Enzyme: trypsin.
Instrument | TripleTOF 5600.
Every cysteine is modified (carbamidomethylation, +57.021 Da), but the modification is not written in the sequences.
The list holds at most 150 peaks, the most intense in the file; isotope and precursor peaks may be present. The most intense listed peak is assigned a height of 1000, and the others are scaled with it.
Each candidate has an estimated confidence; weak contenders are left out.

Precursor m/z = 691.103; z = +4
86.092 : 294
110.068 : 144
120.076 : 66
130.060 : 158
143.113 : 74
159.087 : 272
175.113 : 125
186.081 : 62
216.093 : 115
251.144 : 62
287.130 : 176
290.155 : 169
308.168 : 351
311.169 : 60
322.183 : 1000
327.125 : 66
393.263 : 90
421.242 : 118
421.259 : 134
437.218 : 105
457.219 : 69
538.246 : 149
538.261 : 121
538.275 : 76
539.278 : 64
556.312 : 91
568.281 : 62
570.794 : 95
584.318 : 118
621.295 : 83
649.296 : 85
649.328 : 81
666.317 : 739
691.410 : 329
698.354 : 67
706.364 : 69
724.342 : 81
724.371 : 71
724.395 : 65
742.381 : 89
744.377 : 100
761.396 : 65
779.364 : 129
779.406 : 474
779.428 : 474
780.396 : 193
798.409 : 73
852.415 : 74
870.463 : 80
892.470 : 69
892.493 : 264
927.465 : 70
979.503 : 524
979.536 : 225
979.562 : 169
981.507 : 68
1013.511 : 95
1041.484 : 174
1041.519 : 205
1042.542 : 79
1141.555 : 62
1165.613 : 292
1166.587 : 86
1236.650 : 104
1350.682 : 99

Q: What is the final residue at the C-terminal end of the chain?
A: Residue: arginine (R).

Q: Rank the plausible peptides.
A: GLHLYGTQGNVGLTNAWSIIQTDFR (prob. 0.99)

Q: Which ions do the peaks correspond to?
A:
- 322.183: y2
- 666.317: y5
- 779.406: y6
- 308.168: b3
- 1165.613: y9
- 892.493: y7
- 979.536: y8
- 1041.519: b10
- 421.259: b4
- 538.261: y4
- 584.318: b5
- 437.218: y3
- 1236.650: y10
- 1350.682: y11
- 1013.511: a10
- 570.794: b11²⁺
- 393.263: a4
- 742.381: b7
- 649.296: y5-NH3
- 870.463: b8
- 724.371: b7-H2O
- 927.465: b9
- 706.364: b14²⁺
- 761.396: y6-H2O